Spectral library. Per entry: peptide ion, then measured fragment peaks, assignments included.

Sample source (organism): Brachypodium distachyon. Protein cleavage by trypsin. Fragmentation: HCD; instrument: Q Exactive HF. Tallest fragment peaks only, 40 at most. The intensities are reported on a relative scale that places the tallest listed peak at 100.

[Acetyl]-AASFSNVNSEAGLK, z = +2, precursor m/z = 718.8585
[120.081]=81 = imm(F)
[129.102]=62 = y1-H2O
[130.086]=18 = y1-NH3
[136.076]=25
[147.113]=36 = y1
[171.077]=82
[175.119]=34
[185.092]=46 = b2
[185.165]=15
[207.112]=25
[214.119]=18
[235.107]=24
[244.130]=18 = a3
[254.113]=70 = b3-H2O
[272.124]=38 = b3
[277.118]=21
[300.119]=100
[302.664]=37
[317.219]=20 = y3
[346.126]=33
[351.203]=43
[388.150]=17
[388.256]=21 = y4
[401.180]=26 = b4-H2O
[428.262]=18
[493.193]=24
[515.320]=15
[523.252]=21
[550.281]=61
[610.284]=40
[765.368]=22
[773.345]=46
[817.435]=16 = y8
[844.382]=92
[862.384]=18
[880.404]=42
[931.479]=15 = y9
[943.450]=42
[1018.518]=36 = y10
[1091.524]=15
ID confidence: 99%